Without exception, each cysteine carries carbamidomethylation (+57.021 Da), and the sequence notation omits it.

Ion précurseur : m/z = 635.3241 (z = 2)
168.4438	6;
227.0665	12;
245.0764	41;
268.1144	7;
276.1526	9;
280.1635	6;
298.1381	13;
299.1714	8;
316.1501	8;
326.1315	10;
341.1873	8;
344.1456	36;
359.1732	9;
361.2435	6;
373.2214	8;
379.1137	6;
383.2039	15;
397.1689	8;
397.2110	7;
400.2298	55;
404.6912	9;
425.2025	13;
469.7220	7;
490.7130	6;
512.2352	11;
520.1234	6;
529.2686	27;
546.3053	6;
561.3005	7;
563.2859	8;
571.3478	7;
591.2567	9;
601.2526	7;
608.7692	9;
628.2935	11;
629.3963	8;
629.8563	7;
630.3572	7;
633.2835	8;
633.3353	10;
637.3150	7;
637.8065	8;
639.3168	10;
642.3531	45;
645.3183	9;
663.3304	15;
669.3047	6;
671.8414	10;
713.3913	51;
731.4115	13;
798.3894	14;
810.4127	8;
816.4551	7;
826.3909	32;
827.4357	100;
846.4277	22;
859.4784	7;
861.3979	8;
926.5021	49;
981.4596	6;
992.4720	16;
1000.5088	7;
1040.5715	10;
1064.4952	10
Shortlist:
1. EDVVNALEPQR, very high
Theoretical neutral mass: 1268.6361 Da | Cleavages seen: 7 of 10 | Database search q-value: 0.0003
Ion assignments:
168.4438	6 unknown;
227.0665	12 b2-H2O;
245.0764	41 b2;
268.1144	7 unknown;
276.1526	9 unknown;
280.1635	6 unknown;
298.1381	13 unknown;
299.1714	8 int NAL;
316.1501	8 a3;
326.1315	10 b3-H2O;
341.1873	8 unknown;
344.1456	36 b3;
359.1732	9 unknown;
361.2435	6 unknown;
373.2214	8 unknown;
379.1137	6 unknown;
383.2039	15 y3-NH3;
397.1689	8 unknown;
397.2110	7 unknown;
400.2298	55 y3;
404.6912	9 unknown;
425.2025	13 b4-H2O;
469.7220	7 unknown;
490.7130	6 unknown;
512.2352	11 unknown;
520.1234	6 unknown;
529.2686	27 y4;
546.3053	6 unknown;
561.3005	7 unknown;
563.2859	8 unknown;
571.3478	7 unknown;
591.2567	9 unknown;
601.2526	7 unknown;
608.7692	9 unknown;
628.2935	11 b6;
629.3963	8 unknown;
629.8563	7 unknown;
630.3572	7 unknown;
633.2835	8 unknown;
633.3353	10 unknown;
637.3150	7 unknown;
637.8065	8 unknown;
639.3168	10 unknown;
642.3531	45 y5;
645.3183	9 unknown;
663.3304	15 unknown;
669.3047	6 unknown;
671.8414	10 unknown;
713.3913	51 y6;
731.4115	13 unknown;
798.3894	14 unknown;
810.4127	8 y7-NH3;
816.4551	7 unknown;
826.3909	32 unknown;
827.4357	100 y7;
846.4277	22 unknown;
859.4784	7 unknown;
861.3979	8 unknown;
926.5021	49 y8;
981.4596	6 unknown;
992.4720	16 unknown;
1000.5088	7 unknown;
1040.5715	10 unknown;
1064.4952	10 unknown

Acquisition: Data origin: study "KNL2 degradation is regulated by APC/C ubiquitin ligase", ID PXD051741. The sample comes from Arabidopsis thaliana. Sample conditions: extract: IgG bead affinity purification, in-gel tryptic digest. enzyme=trypsin. The instrument used was maXis.